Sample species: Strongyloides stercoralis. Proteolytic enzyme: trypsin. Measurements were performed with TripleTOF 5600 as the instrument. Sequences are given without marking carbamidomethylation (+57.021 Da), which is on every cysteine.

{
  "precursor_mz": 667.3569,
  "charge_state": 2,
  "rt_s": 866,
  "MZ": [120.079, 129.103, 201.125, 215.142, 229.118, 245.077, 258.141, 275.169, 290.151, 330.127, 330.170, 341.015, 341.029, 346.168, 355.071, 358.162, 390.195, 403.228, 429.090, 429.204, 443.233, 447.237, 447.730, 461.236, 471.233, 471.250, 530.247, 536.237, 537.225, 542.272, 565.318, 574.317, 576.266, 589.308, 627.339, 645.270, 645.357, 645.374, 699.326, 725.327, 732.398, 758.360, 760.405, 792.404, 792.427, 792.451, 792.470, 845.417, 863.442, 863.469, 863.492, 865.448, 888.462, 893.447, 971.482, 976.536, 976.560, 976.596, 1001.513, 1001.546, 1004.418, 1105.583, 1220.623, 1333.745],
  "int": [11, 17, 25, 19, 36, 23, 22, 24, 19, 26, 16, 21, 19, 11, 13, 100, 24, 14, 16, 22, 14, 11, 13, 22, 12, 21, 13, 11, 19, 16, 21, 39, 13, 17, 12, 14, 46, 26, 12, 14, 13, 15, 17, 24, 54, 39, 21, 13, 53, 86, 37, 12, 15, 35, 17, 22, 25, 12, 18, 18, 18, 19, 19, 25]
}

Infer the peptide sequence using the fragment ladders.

For precursor m/z 667.3569 and charge 2+: neutral mass 1332.699 Da.

y ions read from the C-terminal end; the starting point is water plus a proton (19.018):
y2 275.169: +256.151 = a gap (could be K + Q, in either order)
y3 390.195: +115.026 = D
y4 461.236: +71.041 = A
y5 574.317: +113.081 = L/I
y6 645.357: +71.040 = A
y7 792.427: +147.070 = F
y8 863.469: +71.042 = A
y9 976.536: +113.067 = L/I
y10 1105.583: +129.047 = E
y11 1220.623: +115.040 = D
MH+ minus the last y ion: 113.08 = L/I

The b-ion series, read from the N-terminus, with a start of 1.007 (one proton):
b2 229.118: +228.111 = a gap (could be D + L/I, or E + V, or M + P, in either order)
b3 358.162: +129.044 = E
b4 471.250: +113.088 = L/I
b5 542.272: +71.022 = A

Putting the steps together: LDELAFALAD[256.151]. This is not a full sequence. Read L as L or I.

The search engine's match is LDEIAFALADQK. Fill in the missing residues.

- QK: calculated 256.154, observed 256.151
Calculated mass 1332.693 Da; observed 1332.699 Da.

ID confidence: 0.99
Ion assignments: 358.16 = b3; 863.47 = y8; 792.43 = y7; 645.36 = y6; 574.32 = y5; 229.12 = b2; 201.13 = a2; 390.20 = y3; 275.17 = y2; 245.08 = int DE; 461.24 = y4; 976.54 = y9; 258.14 = y2-NH3; 471.25 = b4; 1105.58 = y10; 1220.62 = y11; 290.15 = int AFA; 129.10 = y1-H2O; 542.27 = b5; 330.17 = a3; 443.23 = y4-H2O; 627.34 = y6-H2O; 120.08 = imm. F